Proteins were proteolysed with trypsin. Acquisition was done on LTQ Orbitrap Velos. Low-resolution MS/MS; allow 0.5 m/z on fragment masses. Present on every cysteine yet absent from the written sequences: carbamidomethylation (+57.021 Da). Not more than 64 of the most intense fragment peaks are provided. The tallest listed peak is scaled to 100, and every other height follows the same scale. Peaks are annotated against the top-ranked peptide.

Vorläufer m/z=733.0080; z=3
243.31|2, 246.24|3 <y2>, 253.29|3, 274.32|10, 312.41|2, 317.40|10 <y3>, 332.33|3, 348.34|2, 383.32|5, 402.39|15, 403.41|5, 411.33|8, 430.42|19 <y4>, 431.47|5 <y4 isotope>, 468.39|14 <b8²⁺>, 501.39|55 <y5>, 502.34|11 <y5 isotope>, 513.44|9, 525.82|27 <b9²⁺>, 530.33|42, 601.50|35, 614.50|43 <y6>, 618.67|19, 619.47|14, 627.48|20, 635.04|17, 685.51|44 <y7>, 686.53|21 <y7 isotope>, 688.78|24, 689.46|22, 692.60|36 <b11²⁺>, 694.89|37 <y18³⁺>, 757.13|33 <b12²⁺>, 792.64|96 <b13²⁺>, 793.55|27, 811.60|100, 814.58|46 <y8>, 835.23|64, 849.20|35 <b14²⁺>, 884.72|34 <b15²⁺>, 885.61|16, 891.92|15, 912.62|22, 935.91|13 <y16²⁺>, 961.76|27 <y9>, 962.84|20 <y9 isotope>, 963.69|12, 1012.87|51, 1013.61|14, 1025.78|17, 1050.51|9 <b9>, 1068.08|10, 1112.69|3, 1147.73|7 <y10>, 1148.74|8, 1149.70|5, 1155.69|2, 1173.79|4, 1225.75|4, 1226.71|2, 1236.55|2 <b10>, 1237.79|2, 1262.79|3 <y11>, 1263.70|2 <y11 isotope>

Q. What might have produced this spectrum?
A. DPDHAFDHDWFEAIALAAR - very high

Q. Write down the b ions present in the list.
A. b8, b9, b10, b11, b12, b13, b14 and b15.